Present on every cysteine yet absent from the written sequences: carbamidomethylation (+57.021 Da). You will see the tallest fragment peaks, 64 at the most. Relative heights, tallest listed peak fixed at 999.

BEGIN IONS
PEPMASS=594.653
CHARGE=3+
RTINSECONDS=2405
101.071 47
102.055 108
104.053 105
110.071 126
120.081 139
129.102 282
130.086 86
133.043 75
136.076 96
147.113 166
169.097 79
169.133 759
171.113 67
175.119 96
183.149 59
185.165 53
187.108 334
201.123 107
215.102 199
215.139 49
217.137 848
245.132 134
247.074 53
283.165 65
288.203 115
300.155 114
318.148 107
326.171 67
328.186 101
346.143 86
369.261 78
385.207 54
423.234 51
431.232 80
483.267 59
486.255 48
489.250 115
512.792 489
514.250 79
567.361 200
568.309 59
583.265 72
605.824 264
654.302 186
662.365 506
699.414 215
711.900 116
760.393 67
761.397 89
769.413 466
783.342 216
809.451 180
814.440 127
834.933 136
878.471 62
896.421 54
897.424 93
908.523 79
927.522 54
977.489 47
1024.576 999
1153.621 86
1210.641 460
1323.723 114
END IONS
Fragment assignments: 147.113 (y1), 699.414 (y6), 814.440 (y7), 927.522 (y8), 1024.576 (y9), 512.792 (y9++), 1153.621 (y10), 1210.641 (y11), 605.824 (y11++), 1323.723 (y12), 662.365 (y12++), 711.900 (y13++), 769.413 (y14++), 834.933 (y15++), 245.132 (b2), 129.102 (y1-H2O), 130.086 (y1-NH3), 568.309 (y10-H2O++), 217.137 (a2), 171.113 (internal IG), 187.108 (internal N[Deamidated]V-CO), 215.102 (internal N[Deamidated]V), 247.074 (internal MN[Deamidated]), 300.155 (internal IGE), 326.171 (internal PID), 328.186 (internal N[Deamidated]VI), 346.143 (internal MN[Deamidated]V), 385.207 (internal N[Deamidated]VIG), 102.055 (immonium E), 104.053 (immonium M)
Putative IDs: {"IMN[Deamidated]VIGEPIDERGPIK": 0.99}
Molecular formula: C78H132N20O25S | Explained intensity: 64% | Bonds covered: 11 of 15 | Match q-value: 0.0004

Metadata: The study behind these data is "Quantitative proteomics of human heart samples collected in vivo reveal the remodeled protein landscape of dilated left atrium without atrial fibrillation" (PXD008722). Biological source: Homo sapiens. Recorded for this sample: material: right atrium biopsy; clinical group: mitral valve regurgitation; fraction: 8. Protein digestion was performed with trypsin. Mass spectrometer Q Exactive, fragmentation HCD.